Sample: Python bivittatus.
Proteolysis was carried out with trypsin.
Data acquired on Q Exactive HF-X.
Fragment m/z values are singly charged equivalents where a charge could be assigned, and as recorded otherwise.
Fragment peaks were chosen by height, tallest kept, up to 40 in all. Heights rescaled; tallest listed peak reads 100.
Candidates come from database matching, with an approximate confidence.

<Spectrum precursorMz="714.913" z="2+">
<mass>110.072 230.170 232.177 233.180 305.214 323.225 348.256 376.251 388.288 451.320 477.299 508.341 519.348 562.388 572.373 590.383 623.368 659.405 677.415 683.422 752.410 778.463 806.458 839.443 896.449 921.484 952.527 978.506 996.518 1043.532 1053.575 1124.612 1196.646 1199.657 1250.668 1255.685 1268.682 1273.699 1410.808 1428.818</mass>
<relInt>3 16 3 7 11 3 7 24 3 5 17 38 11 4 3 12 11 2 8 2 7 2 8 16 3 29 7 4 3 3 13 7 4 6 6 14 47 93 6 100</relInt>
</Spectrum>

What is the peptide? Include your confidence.
1. [+304.2071]-ATLSEDGK[+304.2071] (prob. 0.99)

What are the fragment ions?
| m/z | ion |
|---|---|
| 305.214 | whole tag |
| 348.256 | a1 |
| 376.251 | b1 |
| 451.320 | y1 |
| 477.299 | b2 |
| 508.341 | y2 |
| 562.388 | a3 |
| 572.373 | b3-H2O |
| 590.383 | b3 |
| 623.368 | y3 |
| 659.405 | b4-H2O |
| 677.415 | b4 |
| 752.410 | y4 |
| 778.463 | a5 |
| 806.458 | b5 |
| 839.443 | y5 |
| 921.484 | b6 |
| 952.527 | y6 |
| 978.506 | b7 |
| 1053.575 | y7 |
| 1428.818 | p |

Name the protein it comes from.
Complex I assembly factor ACAD9, mitochondrial (ACAD9, A0A9F2R193), residues 188 to 195.

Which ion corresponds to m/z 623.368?
It is y3 at m/z 623.368: the last 3 residues (DGK), charge 1+.

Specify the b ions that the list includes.
b1, b2, b3, b4, b5, b6 and b7.